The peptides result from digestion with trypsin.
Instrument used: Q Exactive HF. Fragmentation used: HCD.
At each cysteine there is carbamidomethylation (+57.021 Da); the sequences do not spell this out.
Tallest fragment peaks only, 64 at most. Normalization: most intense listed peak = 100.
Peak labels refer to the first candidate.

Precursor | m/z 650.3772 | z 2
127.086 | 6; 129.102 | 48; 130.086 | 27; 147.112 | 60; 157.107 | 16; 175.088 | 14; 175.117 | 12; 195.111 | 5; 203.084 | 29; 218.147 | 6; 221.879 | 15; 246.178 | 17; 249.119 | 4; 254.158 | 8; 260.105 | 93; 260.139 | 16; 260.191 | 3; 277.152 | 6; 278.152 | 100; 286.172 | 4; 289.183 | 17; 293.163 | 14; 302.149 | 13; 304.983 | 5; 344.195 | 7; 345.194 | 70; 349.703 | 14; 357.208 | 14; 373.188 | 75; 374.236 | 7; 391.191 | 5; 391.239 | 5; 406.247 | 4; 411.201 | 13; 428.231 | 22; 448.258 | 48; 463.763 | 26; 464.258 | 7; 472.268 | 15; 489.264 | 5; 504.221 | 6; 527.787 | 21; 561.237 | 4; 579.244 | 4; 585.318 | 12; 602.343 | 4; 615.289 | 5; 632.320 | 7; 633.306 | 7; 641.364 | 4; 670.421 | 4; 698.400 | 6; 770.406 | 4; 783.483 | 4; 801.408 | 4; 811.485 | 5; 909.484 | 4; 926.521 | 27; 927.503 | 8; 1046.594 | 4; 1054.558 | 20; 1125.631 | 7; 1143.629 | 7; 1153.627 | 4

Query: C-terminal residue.
Lysine, K.

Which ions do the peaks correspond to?
y1 = 147.112; y2 = 246.178; y3 = 374.236; y4 = 489.264; y5 = 602.343; y9 = 1046.594; y10 = 1143.629; b2 = 254.158; b4 = 448.258; b5 = 585.318; b5++ = 293.163; b6 = 698.400; b6++ = 349.703; b7 = 811.485; b7++ = 406.247; b8 = 926.521; b8++ = 463.763; b9 = 1054.558; b9++ = 527.787; b10 = 1153.627; y1-H2O = 129.102; y1-NH3 = 130.086; y3-NH3 = 357.208; y10-H2O = 1125.631; b8-NH3 = 909.484; parent-H2O++ = 641.364

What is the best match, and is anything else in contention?
1. RPPPHILDQVK	firm

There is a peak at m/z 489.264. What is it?
m/z 489.264 is labelled y4, which refers to the last 4 residues (DQVK), charge 1+.